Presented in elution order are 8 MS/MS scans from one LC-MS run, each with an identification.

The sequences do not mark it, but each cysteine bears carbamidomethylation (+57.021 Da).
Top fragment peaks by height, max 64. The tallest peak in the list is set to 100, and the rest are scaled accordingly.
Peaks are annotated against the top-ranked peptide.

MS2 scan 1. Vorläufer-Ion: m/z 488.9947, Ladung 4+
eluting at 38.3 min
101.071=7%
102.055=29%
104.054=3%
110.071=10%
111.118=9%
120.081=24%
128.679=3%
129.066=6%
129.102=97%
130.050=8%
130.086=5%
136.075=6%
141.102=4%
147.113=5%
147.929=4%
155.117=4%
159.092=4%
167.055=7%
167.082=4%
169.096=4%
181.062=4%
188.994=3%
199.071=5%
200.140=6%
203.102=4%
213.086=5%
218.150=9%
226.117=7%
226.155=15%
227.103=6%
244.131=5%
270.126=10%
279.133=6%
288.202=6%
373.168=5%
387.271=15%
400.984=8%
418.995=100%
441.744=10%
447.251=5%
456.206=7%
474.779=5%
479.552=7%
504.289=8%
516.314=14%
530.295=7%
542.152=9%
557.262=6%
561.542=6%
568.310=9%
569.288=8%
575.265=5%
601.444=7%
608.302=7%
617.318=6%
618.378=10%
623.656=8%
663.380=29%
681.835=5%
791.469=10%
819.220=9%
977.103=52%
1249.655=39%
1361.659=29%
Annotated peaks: 288.202 = y2 +RL, 387.271 = y3 +V, 516.314 = y4 +E, 663.380 = y5 +F, 791.469 = y6 +K, 568.310 = y9++ +ENT, 1249.655 = y10 +N, 244.131 = b2 +DK, 373.168 = b3 +E, 575.265 = b5 +TT, 1361.659 = y11-NH3, 226.117 = b2-H2O, 227.103 = b2-NH3, 456.206 = b4-H2O, 557.262 = b5-H2O, 279.133 = b5-H2O++, 102.055 = E immonium, 120.081 = F immonium
Assignment: DKETTENENTKFEVRL
Conf.: 99%

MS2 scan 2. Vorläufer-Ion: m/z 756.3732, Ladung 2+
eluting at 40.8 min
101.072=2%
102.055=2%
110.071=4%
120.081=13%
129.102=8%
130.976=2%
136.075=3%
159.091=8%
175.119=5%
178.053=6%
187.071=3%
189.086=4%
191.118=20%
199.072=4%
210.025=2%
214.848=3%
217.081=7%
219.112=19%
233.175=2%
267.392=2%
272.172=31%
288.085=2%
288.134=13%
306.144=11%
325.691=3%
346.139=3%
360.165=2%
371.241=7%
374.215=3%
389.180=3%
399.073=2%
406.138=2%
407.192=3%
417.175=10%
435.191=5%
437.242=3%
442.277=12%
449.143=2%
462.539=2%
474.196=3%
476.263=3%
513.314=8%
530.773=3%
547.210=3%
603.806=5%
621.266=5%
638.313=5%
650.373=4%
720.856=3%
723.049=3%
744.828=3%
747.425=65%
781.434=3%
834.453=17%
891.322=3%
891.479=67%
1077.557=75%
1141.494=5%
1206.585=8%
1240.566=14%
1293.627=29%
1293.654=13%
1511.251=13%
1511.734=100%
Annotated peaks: 175.119 = y1 +R, 272.172 = y2 +P, 371.241 = y3 +V, 442.277 = y4 +A, 513.314 = y5 +A, 650.373 = y6 +H, 747.425 = y7 +P, 374.215 = y7++, 834.453 = y8 +S, 891.479 = y9 +G, 1077.557 = y10 +W, 1206.585 = y11 +E, 603.806 = y11++, 1293.627 = y12 +S, 720.856 = y13++ +F, 219.112 = b2 +AF, 306.144 = b3 +S, 435.191 = b4 +E, 621.266 = b5 +W, 1141.494 = b11, 1240.566 = b12 +V, 437.242 = y9-H2O++, 530.773 = y10-NH3++, 638.313 = y12-H2O++, 288.134 = b3-H2O, 417.175 = b4-H2O, 191.118 = a2, 407.192 = a4, 1511.734 = precursor, 189.086 = int. SE-CO, 199.072 = int. SE-H2O, 217.081 = int. SE, 476.263 = int. PHAAV, 102.055 = E immonium, 110.071 = H immonium, 120.081 = F immonium, 159.091 = W immonium
Assignment: AFSEWGSPHAAVPR
Conf.: 99%

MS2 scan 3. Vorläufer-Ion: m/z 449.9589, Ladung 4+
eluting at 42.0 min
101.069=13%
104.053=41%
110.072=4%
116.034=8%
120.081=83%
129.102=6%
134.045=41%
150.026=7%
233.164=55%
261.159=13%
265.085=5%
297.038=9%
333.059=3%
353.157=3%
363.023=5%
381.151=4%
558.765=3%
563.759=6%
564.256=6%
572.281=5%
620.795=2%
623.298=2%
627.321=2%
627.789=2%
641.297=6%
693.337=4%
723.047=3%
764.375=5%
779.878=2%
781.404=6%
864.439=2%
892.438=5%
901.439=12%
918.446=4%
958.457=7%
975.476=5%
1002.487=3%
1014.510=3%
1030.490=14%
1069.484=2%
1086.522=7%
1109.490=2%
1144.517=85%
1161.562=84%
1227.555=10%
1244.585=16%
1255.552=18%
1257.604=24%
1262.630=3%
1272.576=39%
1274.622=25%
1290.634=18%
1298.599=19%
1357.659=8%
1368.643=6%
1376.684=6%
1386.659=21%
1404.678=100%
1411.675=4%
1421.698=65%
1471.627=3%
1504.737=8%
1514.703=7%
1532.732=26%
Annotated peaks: 134.045 = y1 +D, 265.085 = y2 +M, 261.159 = b2 +FL, 641.297 = b6, 1290.634 = b11, 1404.678 = b12 +N, 1532.732 = b13 +Q, 116.034 = y1-H2O, 623.298 = b6-H2O, 1386.659 = b12-H2O, 233.164 = a2, 1262.630 = a11, 1376.684 = a12, 1504.737 = a13, 381.151 = int. GEGH, 101.069 = Q immonium, 104.053 = M immonium, 110.072 = H immonium, 120.081 = F immonium
Assignment: FLGEGHHRVQENQMD
Conf.: 90%

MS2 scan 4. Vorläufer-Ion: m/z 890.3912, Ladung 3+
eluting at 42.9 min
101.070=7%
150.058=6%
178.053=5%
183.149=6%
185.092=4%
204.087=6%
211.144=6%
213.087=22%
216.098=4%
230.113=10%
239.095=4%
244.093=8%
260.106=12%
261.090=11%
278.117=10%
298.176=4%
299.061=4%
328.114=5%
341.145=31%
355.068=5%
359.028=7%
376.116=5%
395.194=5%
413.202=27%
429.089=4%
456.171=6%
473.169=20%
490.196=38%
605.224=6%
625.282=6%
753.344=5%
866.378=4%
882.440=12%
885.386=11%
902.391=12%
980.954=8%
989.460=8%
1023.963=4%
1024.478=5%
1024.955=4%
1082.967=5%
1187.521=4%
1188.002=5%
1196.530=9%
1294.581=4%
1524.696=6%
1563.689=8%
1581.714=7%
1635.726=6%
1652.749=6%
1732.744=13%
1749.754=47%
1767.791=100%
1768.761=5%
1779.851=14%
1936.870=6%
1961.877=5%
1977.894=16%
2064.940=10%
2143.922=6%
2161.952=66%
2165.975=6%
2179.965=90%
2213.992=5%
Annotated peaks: 150.058 = y1 +M, 278.117 = y2 +Q, 490.196 = y4 +PD, 605.224 = y5 +D, 902.391 = y8 +PLS, 244.093 = b2 +QD, 1581.714 = b14, 1652.749 = b15 +A, 1767.791 = b16 +D, 989.460 = b18++ +PL, 2064.940 = b19 +S, 2179.965 = b20 +D, 1196.530 = b22++ +PD, 260.106 = y2-H2O, 261.090 = y2-NH3, 376.116 = y3-NH3, 473.169 = y4-NH3, 328.114 = b3-NH3, 456.171 = b4-H2O, 1563.689 = b14-H2O, 1635.726 = b15-NH3, 1749.754 = b16-H2O, 980.954 = b18-NH3++, 1023.963 = b19-H2O++, 2161.952 = b20-H2O, 1187.521 = b22-H2O++, 101.070 = a1, 216.098 = a2, 183.149 = int. PL-CO, 185.092 = int. DP-CO, 211.144 = int. PL, 213.087 = int. DP, 298.176 = int. PLS, 341.145 = int. PDQ, 413.202 = int. DPLS, 625.282 = int. PLSDPD
Assignment: QDTEEKSRSFSASQADPLSDPDQM
Conf.: 90%

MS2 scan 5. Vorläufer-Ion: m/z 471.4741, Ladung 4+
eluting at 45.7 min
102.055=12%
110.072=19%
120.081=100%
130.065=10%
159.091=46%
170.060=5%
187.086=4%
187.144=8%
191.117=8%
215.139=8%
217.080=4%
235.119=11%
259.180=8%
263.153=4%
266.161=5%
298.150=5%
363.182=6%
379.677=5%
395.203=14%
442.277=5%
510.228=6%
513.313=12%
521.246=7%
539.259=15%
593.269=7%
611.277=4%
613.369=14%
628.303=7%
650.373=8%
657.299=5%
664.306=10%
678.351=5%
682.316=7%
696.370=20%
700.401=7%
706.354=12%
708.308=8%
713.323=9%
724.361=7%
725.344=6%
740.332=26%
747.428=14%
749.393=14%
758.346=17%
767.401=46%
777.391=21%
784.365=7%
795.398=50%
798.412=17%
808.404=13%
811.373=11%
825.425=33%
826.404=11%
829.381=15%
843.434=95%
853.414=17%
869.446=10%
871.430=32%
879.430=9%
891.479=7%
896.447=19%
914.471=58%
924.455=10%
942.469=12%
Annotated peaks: 298.150 = y3 +HAA, 539.259 = y6 +GSP, 266.161 = b2 +HK, 395.203 = b3 +E, 510.228 = b4 +D, 611.277 = b5 +T, 724.361 = b6 +L, 795.398 = b7 +A, 942.469 = b8 +F, 521.246 = y6-H2O, 593.269 = b5-H2O, 706.354 = b6-H2O, 777.391 = b7-H2O, 924.455 = b8-H2O, 664.306 = b11-NH3++, 784.365 = b14-H2O++, 696.370 = a6, 767.401 = a7, 914.471 = a8, 102.055 = E immonium, 110.072 = H immonium, 120.081 = F immonium, 159.091 = W immonium
Assignment: HKEDTLAFSEWGSPHAA
Conf.: 99%

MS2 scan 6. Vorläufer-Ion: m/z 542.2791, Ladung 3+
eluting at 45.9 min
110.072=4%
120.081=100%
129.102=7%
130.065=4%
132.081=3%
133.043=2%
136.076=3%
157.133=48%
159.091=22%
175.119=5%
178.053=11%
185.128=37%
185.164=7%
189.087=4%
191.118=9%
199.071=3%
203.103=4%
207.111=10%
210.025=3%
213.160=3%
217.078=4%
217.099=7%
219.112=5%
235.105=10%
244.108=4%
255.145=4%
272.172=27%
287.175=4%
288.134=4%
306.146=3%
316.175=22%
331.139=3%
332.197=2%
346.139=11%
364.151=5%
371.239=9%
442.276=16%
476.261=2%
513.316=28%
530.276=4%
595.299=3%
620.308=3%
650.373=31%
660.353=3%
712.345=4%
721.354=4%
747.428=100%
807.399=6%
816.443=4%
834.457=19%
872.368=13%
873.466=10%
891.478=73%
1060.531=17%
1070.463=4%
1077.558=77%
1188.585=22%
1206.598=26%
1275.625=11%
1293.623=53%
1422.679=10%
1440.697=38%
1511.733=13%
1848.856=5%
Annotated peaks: 175.119 = y1 +R, 272.172 = y2 +P, 371.239 = y3 +V, 442.276 = y4 +A, 513.316 = y5 +A, 650.373 = y6 +H, 747.428 = y7 +P, 834.457 = y8 +S, 891.478 = y9 +G, 1077.558 = y10 +W, 1206.598 = y11 +E, 1293.623 = y12 +S, 1440.697 = y13 +F, 1511.733 = y14 +A, 185.128 = b2 +LA, 332.197 = b3 +F, 255.145 = y2-NH3, 816.443 = y8-H2O, 873.466 = y9-H2O, 1060.531 = y10-NH3, 530.276 = y10-H2O++, 1188.585 = y11-H2O, 1275.625 = y12-H2O, 1422.679 = y13-H2O, 712.345 = y13-NH3++, 157.133 = a2, 191.118 = int. AF-CO, 219.112 = int. AF, 244.108 = int. WG, 288.134 = int. AFS-H2O, 306.146 = int. AFS, 331.139 = int. WGS, 346.139 = int. FSE-H2O, 364.151 = int. FSE, 476.261 = int. PHAAV, 110.072 = H immonium, 120.081 = F immonium, 159.091 = W immonium
Assignment: LAFSEWGSPHAAVPR
Conf.: 99%

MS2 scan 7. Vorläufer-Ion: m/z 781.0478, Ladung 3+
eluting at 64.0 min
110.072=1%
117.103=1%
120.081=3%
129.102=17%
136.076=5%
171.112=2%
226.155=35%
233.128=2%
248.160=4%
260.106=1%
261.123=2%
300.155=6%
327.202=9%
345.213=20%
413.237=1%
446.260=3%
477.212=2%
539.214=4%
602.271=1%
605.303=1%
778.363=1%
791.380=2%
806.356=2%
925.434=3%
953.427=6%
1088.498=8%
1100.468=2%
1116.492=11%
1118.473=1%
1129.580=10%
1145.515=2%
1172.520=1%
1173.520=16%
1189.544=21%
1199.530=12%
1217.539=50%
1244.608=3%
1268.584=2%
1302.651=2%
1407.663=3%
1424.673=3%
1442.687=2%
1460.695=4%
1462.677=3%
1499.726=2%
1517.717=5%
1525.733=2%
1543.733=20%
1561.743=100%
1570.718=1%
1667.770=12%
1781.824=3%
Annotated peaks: 477.212 = y4, 605.303 = y5 +K, 791.380 = y6 +W, 1129.580 = y9 +PLQ, 1244.608 = y10 +D, 1407.663 = y11 +Y, 1570.718 = y12 +Y, 1667.770 = y13 +P, 1781.824 = y14 +N, 171.112 = b2 +LG, 300.155 = b3 +E, 413.237 = b4 +L, 110.072 = H immonium, 120.081 = F immonium, 136.076 = Y immonium
Assignment: LGELFNPYYDPLQWKSSHF
Conf.: 90%

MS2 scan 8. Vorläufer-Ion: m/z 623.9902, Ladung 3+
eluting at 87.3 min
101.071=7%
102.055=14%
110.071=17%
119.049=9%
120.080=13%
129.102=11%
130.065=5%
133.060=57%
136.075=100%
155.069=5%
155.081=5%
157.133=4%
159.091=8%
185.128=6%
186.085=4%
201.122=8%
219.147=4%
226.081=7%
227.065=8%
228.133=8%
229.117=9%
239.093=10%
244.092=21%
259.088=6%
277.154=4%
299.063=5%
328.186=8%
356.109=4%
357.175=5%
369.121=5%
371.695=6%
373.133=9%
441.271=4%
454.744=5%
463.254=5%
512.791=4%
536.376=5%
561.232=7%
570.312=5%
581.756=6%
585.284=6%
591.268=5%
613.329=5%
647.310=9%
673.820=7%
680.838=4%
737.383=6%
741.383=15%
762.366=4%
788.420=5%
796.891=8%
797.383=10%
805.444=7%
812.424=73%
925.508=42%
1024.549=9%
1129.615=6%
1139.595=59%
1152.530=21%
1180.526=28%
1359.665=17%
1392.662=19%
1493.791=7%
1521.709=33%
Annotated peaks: 133.060 = y1 +N, 613.329 = b5, 741.383 = b6 +Q, 812.424 = b7 +A, 925.508 = b8 +L, 463.254 = b8++, 512.791 = b9++ +V, 1139.595 = b10 +D, 244.092 = y2-H2O, 373.133 = y3-H2O, 454.744 = b8-NH3++, 328.186 = int. LVD, 357.175 = int. LNE, 441.271 = int. LVDI, 101.071 = Q immonium, 102.055 = E immonium
Assignment: DDRLLQALVDILNEEN
Conf.: 90%

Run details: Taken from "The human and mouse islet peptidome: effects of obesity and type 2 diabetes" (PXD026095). Species listed for the study: Homo sapiens and Mus musculus. Enzyme field: none; sample not digested. Data were collected on Q Exactive.